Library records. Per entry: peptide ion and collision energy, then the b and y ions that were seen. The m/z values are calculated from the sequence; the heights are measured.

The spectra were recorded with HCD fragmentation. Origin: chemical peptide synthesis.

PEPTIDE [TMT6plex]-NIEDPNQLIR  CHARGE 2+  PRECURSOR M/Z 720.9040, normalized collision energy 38
175.119 = 29 y1
288.203 = 4 y2
344.213 = 32 b1
401.287 = 3 y3
457.297 = 11 b2
529.346 = 2 y4
586.340 = 12 b3
701.367 = 68 b4
740.441 = 100 y6
798.419 = 1 b5
855.468 = 3 y7
912.462 = 4 b6
984.511 = 2 y8
1040.521 = 3 b7
1097.595 = 2 y9
1153.605 = 2 b8

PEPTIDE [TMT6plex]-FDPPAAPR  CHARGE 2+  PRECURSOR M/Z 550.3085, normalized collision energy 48
175.119 = 27 y1
256.153 = 6 y5++
272.172 = 29 y2
343.209 = 7 y3
377.239 = 28 b1
414.246 = 6 y4
492.266 = 100 b2
511.299 = 14 y5
589.318 = 20 b3
608.352 = 92 y6
686.371 = 1 b4
757.408 = 3 b5

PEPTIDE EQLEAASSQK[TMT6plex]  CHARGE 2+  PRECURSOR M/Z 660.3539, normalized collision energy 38
258.108 = 67 b2
371.193 = 16 b3
376.276 = 53 y1
504.334 = 33 y2
591.366 = 66 y3
678.398 = 100 y4
749.435 = 86 y5
820.473 = 76 y6
949.515 = 47 y7
1062.599 = 18 y8

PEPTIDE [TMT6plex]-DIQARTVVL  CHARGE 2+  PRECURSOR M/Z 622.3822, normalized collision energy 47
132.102 = 5 y1
231.170 = 14 y2
345.197 = 100 b1
407.243 = 32 b5++
431.286 = 2 y4
457.766 = 8 b6++
458.281 = 70 b2
507.301 = 5 b7++
586.340 = 95 b3
657.377 = 41 b4
786.483 = 28 y7
813.478 = 2 b5
899.567 = 41 y8

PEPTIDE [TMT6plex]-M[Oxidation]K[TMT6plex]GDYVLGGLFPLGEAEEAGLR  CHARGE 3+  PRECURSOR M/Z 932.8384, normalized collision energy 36
175.119 = 6 y1
345.224 = 2 y3
416.262 = 10 y4
453.760 = 21 b4++
535.291 = 14 b5++
545.304 = 7 y5
571.296 = 15 y11++
584.825 = 23 b6++
641.367 = 15 b7++
644.830 = 6 y12++
669.878 = 10 b8++
674.347 = 4 y6
698.389 = 51 b9++
745.384 = 13 y7
754.931 = 30 b10++
828.465 = 13 b11++
874.427 = 6 y8
906.512 = 3 b4
931.448 = 35 y9
933.534 = 6 b13++
1026.566 = 1 b15++
1044.532 = 18 y10
1069.575 = 2 b5
1141.585 = 100 y11
1168.644 = 3 b6
1210.655 = 2 y21++
1281.728 = 2 b7
1288.653 = 28 y12
1395.771 = 3 b9
1401.737 = 3 y13
1458.759 = 6 y14
1508.855 = 3 b10
1515.780 = 15 y15
1628.864 = 8 y16
1655.923 = 2 b11
1727.933 = 1 y17
1890.996 = 2 y18

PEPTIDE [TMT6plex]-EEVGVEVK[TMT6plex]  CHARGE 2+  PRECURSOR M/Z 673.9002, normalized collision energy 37
359.213 = 66 b1
376.276 = 71 y1
475.344 = 48 y2
488.255 = 100 b2
587.324 = 43 b3
604.387 = 43 y3
644.345 = 58 b4
703.455 = 15 y4
743.414 = 45 b5
760.477 = 61 y5
859.545 = 29 y6
872.456 = 74 b6
971.525 = 27 b7

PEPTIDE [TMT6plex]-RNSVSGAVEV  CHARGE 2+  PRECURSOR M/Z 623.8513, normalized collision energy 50
118.086 = 38 y1
247.129 = 4 y2
386.271 = 23 b1
387.227 = 47 b5++
415.738 = 100 b6++
451.256 = 25 b7++
500.314 = 8 b2
500.790 = 2 b8++
587.346 = 10 b3
686.415 = 6 b4
773.447 = 9 b5
830.468 = 55 b6
901.505 = 16 b7

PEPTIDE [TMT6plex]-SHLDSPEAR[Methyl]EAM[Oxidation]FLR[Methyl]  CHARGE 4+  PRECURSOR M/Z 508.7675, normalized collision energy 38
189.135 = 21 y1
227.634 = 26 b2++
284.176 = 6 b3++
302.219 = 2 y2
317.202 = 20 b1
341.690 = 58 b4++
385.206 = 11 b5++
421.889 = 5 y10+++
433.732 = 2 b6++
449.287 = 4 y3
454.261 = 100 b2
479.583 = 2 b11+++
483.763 = 2 y7++
498.253 = 3 b7++
519.282 = 10 y8++
528.594 = 1 b12+++
567.345 = 4 b3
583.803 = 6 y9++
632.329 = 12 y10++
675.845 = 13 y11++
682.372 = 7 b4
733.359 = 11 y12++
769.404 = 4 b5
792.388 = 1 b12++
796.402 = 2 y6

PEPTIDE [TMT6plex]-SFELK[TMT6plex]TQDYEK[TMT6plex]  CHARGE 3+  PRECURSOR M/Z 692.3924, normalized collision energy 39
317.202 = 46 b1
376.276 = 68 y1
464.271 = 18 b2
505.318 = 28 y2
532.331 = 32 b5++
582.855 = 11 b6++
593.313 = 63 b3
646.884 = 13 b7++
668.382 = 94 y3
685.390 = 13 y7++
704.398 = 100 b8++
706.397 = 25 b4
741.932 = 20 y8++
783.409 = 25 y4
785.930 = 9 b9++
806.453 = 6 y9++
850.451 = 14 b10++
879.988 = 9 y10++
911.467 = 15 y5
1012.515 = 27 y6
1063.655 = 3 b5
1407.788 = 2 b8

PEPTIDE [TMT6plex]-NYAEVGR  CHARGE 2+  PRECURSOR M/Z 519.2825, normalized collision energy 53
175.119 = 82 y1
232.140 = 20 y2
331.209 = 41 y3
344.213 = 100 b1
460.251 = 5 y4
507.276 = 74 b2
531.289 = 7 y5
578.314 = 37 b3
694.352 = 3 y6
707.356 = 15 b4